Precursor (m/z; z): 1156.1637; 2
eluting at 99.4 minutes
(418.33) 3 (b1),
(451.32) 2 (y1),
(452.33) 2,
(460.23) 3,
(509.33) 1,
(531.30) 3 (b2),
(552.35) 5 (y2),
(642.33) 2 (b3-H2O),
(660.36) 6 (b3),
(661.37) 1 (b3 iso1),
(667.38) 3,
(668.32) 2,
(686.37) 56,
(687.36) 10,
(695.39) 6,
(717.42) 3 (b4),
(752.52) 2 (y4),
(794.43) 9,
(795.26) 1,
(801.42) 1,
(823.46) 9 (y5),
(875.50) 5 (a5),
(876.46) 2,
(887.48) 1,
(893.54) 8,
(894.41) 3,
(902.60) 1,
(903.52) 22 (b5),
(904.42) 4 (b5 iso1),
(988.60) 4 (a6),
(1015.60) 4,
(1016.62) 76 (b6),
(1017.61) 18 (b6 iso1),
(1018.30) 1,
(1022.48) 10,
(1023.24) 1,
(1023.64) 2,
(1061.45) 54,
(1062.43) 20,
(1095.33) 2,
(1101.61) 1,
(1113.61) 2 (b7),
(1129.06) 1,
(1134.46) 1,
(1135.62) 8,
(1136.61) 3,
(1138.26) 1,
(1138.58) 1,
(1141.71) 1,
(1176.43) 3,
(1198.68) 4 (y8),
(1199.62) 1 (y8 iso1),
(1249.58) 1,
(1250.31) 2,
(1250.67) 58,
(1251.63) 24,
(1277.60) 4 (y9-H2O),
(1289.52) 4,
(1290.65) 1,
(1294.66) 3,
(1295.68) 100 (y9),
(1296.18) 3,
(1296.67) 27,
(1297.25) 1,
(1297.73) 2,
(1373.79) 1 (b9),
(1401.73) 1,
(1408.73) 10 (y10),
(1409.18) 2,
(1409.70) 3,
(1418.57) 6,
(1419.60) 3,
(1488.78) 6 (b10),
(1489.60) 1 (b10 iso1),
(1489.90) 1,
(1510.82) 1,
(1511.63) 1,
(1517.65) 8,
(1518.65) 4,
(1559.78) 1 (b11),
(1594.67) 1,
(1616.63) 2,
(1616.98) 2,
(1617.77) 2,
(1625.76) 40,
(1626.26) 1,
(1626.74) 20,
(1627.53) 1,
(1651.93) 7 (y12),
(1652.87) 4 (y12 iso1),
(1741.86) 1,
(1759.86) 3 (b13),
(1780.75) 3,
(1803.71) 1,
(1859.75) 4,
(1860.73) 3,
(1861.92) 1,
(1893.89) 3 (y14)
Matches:
  [+304.2071]-ILEGWLPPYDATVTK[+304.2071] - 99%
Elemental formula: C97[13C]14H173N19[15N]4O29; Precursor error: +0.3 ppm; Bonds covered: 12 of 14; Taxon: Streptomyces formicae; Order not fixed by the main ion series: P8-Y9, T12-V13

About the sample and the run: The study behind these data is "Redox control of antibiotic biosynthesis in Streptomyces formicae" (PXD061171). This one is from Streptomyces formicae. Sample details: material: whole-cell biomass; medium: SFM agar; time: 5 days growth. Digestion was done with trypsin. Instrument: Orbitrap Eclipse (fragmentation by CID). Fragments were measured at unit resolution, so match them within 0.5 m/z.